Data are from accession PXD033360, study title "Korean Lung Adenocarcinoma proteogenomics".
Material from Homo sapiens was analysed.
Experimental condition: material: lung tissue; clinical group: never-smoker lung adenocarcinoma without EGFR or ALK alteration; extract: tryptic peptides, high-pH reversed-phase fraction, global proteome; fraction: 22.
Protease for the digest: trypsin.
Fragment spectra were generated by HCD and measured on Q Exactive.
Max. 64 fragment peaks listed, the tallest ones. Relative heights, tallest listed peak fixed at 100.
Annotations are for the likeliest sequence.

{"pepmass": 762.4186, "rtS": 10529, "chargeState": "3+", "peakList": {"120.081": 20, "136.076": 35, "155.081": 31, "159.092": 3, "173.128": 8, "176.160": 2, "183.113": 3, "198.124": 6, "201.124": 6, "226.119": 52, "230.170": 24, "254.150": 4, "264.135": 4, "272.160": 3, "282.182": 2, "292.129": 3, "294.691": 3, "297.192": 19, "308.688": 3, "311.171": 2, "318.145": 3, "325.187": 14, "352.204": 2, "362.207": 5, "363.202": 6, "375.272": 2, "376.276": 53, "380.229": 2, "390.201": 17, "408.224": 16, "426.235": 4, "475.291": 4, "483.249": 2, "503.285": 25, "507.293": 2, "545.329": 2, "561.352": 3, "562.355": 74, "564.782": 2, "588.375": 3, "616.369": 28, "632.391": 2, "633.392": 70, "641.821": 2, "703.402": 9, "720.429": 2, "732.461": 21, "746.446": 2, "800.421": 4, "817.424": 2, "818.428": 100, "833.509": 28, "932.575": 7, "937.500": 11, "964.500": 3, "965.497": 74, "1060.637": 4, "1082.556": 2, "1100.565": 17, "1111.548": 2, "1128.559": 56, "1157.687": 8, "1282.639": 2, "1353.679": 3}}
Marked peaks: {"376.276": "y1", "562.355": "y2", "633.392": "y3", "732.461": "y4", "833.509": "y5", "932.575": "y6", "1060.637": "y8", "1157.687": "y9", "390.201": "b1", "503.285": "b2", "616.369": "b3", "703.402": "b4", "818.428": "b5", "965.497": "b6", "1128.559": "b7", "1282.639": "b9", "1353.679": "b10", "545.329": "y2-NH3", "308.688": "y3-NH3(2+)", "800.421": "b5-H2O", "362.207": "a1", "475.291": "a2", "588.375": "a3", "937.500": "a6", "1100.565": "a7", "155.081": "internal PG", "173.128": "internal IS-CO", "183.113": "internal IS-H2O", "201.124": "internal IS", "226.119": "internal PGA", "254.150": "internal AVT-H2O", "272.160": "internal AVT", "318.145": "internal YPG", "325.187": "internal PGAV", "426.235": "internal PGAVT", "120.081": "imm F", "136.076": "imm Y", "159.092": "imm W", "230.170": "whole tag"}
Rank 1: (+229.16)-C(+57.02)LISDFYPGAVTVAWK(+229.16) - secure, 99%
Elemental formula: C102[13C]8H167N21[15N]2O27S; Error: +0.4 ppm; Precursor neutral mass: 2284.234 Da; Peptide ends: one end was not made by the enzyme